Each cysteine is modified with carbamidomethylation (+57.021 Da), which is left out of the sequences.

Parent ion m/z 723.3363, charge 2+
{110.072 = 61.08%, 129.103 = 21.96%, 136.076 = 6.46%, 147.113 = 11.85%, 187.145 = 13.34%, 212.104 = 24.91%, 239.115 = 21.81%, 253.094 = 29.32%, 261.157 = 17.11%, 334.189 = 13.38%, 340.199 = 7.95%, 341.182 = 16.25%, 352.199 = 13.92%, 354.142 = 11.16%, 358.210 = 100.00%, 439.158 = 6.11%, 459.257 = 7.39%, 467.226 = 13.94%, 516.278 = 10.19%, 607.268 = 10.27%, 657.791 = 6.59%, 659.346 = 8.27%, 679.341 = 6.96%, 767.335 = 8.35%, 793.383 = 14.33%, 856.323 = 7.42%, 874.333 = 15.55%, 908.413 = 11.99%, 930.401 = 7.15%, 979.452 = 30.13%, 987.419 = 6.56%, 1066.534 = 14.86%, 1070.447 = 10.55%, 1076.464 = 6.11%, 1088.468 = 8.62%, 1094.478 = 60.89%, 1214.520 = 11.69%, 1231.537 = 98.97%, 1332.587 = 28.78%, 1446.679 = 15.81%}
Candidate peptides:
1. ITHDADNYGTPNK (99%)
PTMs: none; Monoisotopic mass: 1444.6583 Da; Bonds covered: 12 of 12; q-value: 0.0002; Protein: Aminodeoxyfutalosine synthase (mqnE1, A0ABY3Z389); Protein's organism: Streptomyces rimosus; Observed mass: 1444.658 Da; Residues whose order the peaks leave open: none
Fragment matches: 110.072 is immonium H, 129.103 is y1-H2O+, 136.076 is immonium Y, 147.113 is y1+, 187.145 is a2+, 212.104 is int. PN, 239.115 is int. TH, 253.094 is int. HD, 261.157 is y2+, 334.189 is b3-H2O+, 340.199 is y3-H2O+, 341.182 is y3-NH3+, 352.199 is b3+, 354.142 is int. THD, 358.210 is y3+, 439.158 is int. HDAD, 459.257 is y4+, 467.226 is b4+, 516.278 is y5+, 607.268 is y11-H2O++, 657.791 is y12-H2O++, 679.341 is y6+, 767.335 is b7+, 793.383 is y7+, 908.413 is y8+, 930.401 is b8+, 979.452 is y9+, 987.419 is b9+, 1070.447 is b10-H2O+, 1076.464 is y10-H2O+, 1088.468 is b10+, 1094.478 is y10+, 1214.520 is y11-NH3+, 1231.537 is y11+, 1332.587 is y12+

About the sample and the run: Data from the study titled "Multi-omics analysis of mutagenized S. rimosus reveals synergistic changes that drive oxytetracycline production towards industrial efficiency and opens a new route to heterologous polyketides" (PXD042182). Organism of origin: Streptomyces rimosus subsp. rimosus. Sample details: material: cells. Protein cleavage by trypsin. Data were collected on Q Exactive HF. Where isotope peaks gave a fragment's charge, it was converted to its singly charged m/z.